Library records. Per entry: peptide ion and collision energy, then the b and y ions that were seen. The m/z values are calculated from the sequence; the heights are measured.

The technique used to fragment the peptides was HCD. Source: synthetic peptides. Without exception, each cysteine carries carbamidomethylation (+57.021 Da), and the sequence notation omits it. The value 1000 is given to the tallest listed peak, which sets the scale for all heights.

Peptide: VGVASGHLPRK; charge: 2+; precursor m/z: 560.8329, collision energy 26
	147.113 (111) y1+
	157.097 (56) b2+
	256.166 (361) b3+
	327.203 (250) b4+
	354.219 (28) y6++
	397.735 (333) y7++
	400.267 (833) y3+
	414.235 (28) b5+
	433.254 (917) y8++
	482.788 (472) y9++
	487.780 (250) b10++
	511.299 (1000) y10++
	513.351 (389) y4+
	608.315 (278) b7+
	650.410 (361) y5+
	707.431 (528) y6+
	721.399 (583) b8+
	794.463 (917) y7+
	865.500 (694) y8+
	964.569 (56) y9+
	1021.590 (56) y10+

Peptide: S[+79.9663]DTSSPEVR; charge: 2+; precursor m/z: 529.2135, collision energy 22
	175.119 (160) y1+
	274.187 (70) y2+
	283.033 (160) b2+
	384.080 (440) b3+
	388.201 (90) y7++
	471.112 (90) b4+
	500.283 (1000) y4+
	558.144 (60) b5+
	587.315 (800) y5+
	674.347 (800) y6+
	775.394 (230) y7+

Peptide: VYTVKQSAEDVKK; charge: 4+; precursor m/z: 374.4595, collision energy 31
	147.113 (1000) y1+
	187.642 (410) y3++
	245.155 (80) y4++
	263.139 (220) b2+
	275.208 (640) y2+
	309.676 (50) y5++
	345.195 (120) y6++
	374.276 (730) y3+
	377.884 (60) y10+++
	388.711 (70) y7++
	411.566 (90) y11+++
	463.255 (70) b4+
	489.303 (480) y4+
	516.788 (780) y9++
	566.322 (320) y10++
	616.846 (350) y11++
	618.346 (530) y5+
	689.383 (210) y6+
	776.415 (460) y7+
	904.473 (420) y8+
	1032.568 (90) y9+

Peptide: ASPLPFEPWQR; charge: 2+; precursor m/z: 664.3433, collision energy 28
	159.076 (20) b2+
	175.119 (20) y1+
	256.129 (140) b3+
	369.213 (100) b4+
	480.240 (740) y7++
	536.782 (40) y8++
	585.309 (230) y9++
	586.310 (150) y4+
	628.825 (30) y10++
	715.352 (60) y5+
	862.421 (60) y6+
	959.473 (1000) y7+
	1072.557 (40) y8+
	1169.610 (40) y9+

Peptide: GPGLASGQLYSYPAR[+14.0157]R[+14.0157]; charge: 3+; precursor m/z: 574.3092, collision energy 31
	155.081 (90) b2+
	189.135 (40) y1+
	212.103 (180) b3+
	325.187 (40) b4+
	396.224 (20) b5+
	470.754 (20) y7++
	527.296 (10) y8++
	527.341 (10) y4+
	591.325 (20) y9++
	619.836 (140) y10++
	663.352 (490) y11++
	698.870 (1000) y12++
	755.412 (120) y13++
	777.437 (10) y6+
	783.923 (480) y14++

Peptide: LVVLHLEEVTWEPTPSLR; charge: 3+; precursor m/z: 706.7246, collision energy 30
	175.119 (20) y1+
	213.160 (60) b2+
	236.648 (40) y4++
	312.228 (20) b3+
	335.698 (160) y6++
	472.288 (200) y4+
	562.371 (30) b5+
	567.332 (30) b10++
	573.336 (40) y5+
	670.388 (1000) y6+
	675.455 (50) b6+
	799.431 (180) y7+
	804.498 (40) b7+
	933.540 (190) b8+
	985.510 (90) y8+
	1032.609 (180) b9+
	1086.558 (30) y9+
	1133.656 (140) b10+
	1319.736 (40) b11+
	1448.778 (50) b12+

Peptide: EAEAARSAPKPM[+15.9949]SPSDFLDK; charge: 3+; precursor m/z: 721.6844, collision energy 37
	147.113 (640) y1+
	201.087 (270) b2+
	262.140 (910) y2+
	330.130 (100) b3+
	375.224 (200) y3+
	401.167 (40) b4+
	411.206 (70) y7++
	454.722 (10) y8++
	472.204 (20) b5+
	522.292 (360) y4+
	554.791 (90) b11++
	576.766 (330) y10++
	628.305 (170) b6+
	637.319 (70) y5+
	640.813 (30) y11++
	671.825 (30) b13++
	689.340 (50) y12++
	715.337 (150) b7+
	724.351 (70) y6+
	724.858 (20) y13++
	763.867 (30) b15++
	768.374 (320) y14++
	786.374 (700) b8+
	821.404 (800) y7+
	894.915 (60) b17++
	908.436 (370) y8+
	917.462 (30) y17++
	951.457 (20) b18++
	981.983 (10) y18++
	1008.970 (40) b19++
	1011.522 (1000) b10+
	1017.502 (20) y19++
	1055.471 (80) y9+
	1152.524 (110) y10+
	1342.642 (20) b13+

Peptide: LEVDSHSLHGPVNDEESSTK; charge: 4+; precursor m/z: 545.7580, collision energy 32
	147.113 (240) y1+
	211.616 (10) y4++
	243.134 (1000) b2+
	248.160 (280) y2+
	335.193 (260) y3+
	340.170 (20) b9+++
	341.164 (20) b6++
	342.202 (50) b3+
	359.177 (60) b10+++
	391.528 (20) b11+++
	398.172 (20) y7++
	422.225 (800) y4+
	424.551 (30) b12+++
	441.222 (10) b8++
	455.193 (10) y8++
	457.229 (60) b4+
	462.565 (30) b13+++
	500.907 (90) b14+++
	509.751 (100) b9++
	538.262 (450) b10++
	544.261 (50) b5+
	551.267 (870) y5+
	553.254 (180) y10++
	575.268 (230) y16+++
	581.765 (130) y11++
	586.788 (70) b11++
	613.610 (180) y17+++
	636.323 (260) b12++
	646.633 (510) y18+++
	650.294 (110) y12++
	678.640 (80) b19+++
	680.310 (370) y6+
	681.320 (150) b6+
	689.647 (200) y19+++
	693.344 (160) b13++
	706.836 (30) y13++
	750.352 (240) y14++
	750.857 (550) b14++
	768.352 (60) b7+
	795.337 (380) y7+
	815.379 (140) b15++
	818.882 (80) y15++
	862.398 (110) y16++
	879.900 (20) b16++
	881.436 (40) b8+
	909.380 (390) y8+
	919.911 (190) y17++
	1008.448 (90) y9+
	1018.495 (70) b9+
	1075.517 (40) b10+
	1105.501 (80) y10+
	1162.522 (100) y11+
	1299.581 (20) y12+

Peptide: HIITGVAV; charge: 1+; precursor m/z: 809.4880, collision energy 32
	189.123 (30) y2+
	251.150 (1000) b2+
	364.234 (510) b3+
	465.282 (170) b4+
	522.303 (280) b5+
	559.345 (100) y6+
	621.372 (450) b6+
	692.409 (320) b7+

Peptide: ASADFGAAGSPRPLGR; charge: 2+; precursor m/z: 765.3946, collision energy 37
	159.076 (120) b2+
	175.119 (120) y1+
	230.114 (10) b3+
	232.140 (40) y2+
	345.140 (120) b4+
	420.246 (30) y8++
	442.277 (210) y4+
	455.764 (50) y9++
	491.283 (30) y10++
	492.209 (20) b5+
	519.794 (50) y11++
	549.230 (30) b6+
	593.328 (1000) y12++
	620.267 (20) b7+
	650.841 (70) y13++
	686.360 (60) y14++
	695.431 (40) y6+
	729.876 (60) y15++
	782.463 (10) y7+
	839.485 (30) y8+
	910.522 (30) y9+
	981.559 (20) y10+
	1038.580 (60) y11+
	1088.512 (50) b12+
	1185.649 (20) y12+
	1355.670 (40) b15+

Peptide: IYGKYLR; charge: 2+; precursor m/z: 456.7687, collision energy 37
	175.119 (670) y1+
	277.155 (60) b2+
	288.203 (70) y2+
	290.184 (30) y4++
	318.695 (60) y5++
	400.227 (120) y6++
	451.266 (270) y3+
	462.271 (30) b4+
	579.361 (100) y4+
	625.334 (30) b5+
	636.383 (1000) y5+
	799.446 (540) y6+

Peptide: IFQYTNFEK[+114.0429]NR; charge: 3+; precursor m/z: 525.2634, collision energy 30
	175.119 (370) y1+
	261.160 (470) b2+
	289.162 (380) y2+
	389.218 (180) b3+
	404.209 (130) y5++
	511.754 (130) y7++
	531.300 (1000) y3+
	593.286 (270) y8++
	657.315 (160) y9++
	660.342 (900) y4+
	730.849 (150) y10++
	807.411 (670) y5+
	921.454 (640) y6+
	1022.501 (660) y7+
	1185.565 (510) y8+

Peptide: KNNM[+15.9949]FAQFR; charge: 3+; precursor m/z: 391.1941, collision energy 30
	175.119 (390) y1+
	243.145 (30) b2+
	252.615 (100) b4++
	322.187 (350) y2+
	326.150 (20) b5++
	357.188 (290) b3+
	450.246 (1000) y3+
	504.223 (220) b4+
	521.283 (470) y4+
	651.292 (90) b5+
	668.352 (280) y5+